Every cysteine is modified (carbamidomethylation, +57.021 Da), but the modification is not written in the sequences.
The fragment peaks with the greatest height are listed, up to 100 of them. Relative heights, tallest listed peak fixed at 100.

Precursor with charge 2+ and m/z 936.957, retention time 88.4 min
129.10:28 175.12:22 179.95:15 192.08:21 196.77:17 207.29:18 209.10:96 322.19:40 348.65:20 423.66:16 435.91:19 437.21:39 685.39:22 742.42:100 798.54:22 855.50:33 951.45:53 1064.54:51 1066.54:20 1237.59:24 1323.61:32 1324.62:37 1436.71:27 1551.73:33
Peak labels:
- 175.12: y1
- 209.10: b2
- 322.19: b3
- 437.21: b4
- 951.45: y8
- 1064.54: y9
- 1323.61: y12
- 1324.62: y12 13C
- 1436.71: y13
- 1551.73: y14
Possible sequences:
* AHLDLSGDLPSFQESTR (confidence 0.90)
PTMs: none
Formula: C80H125N23O29
Calculated mass: 1871.9014 Da
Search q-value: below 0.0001
Observed mass: 1871.899 Da
Order not shown by the fragments: A1-H2, S6-D8, P10-T16

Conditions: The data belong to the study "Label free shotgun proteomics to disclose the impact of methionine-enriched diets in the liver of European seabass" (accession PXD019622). The analysed material came from Dicentrarchus labrax. For digestion, trypsin was used. The instrument was Q Exactive.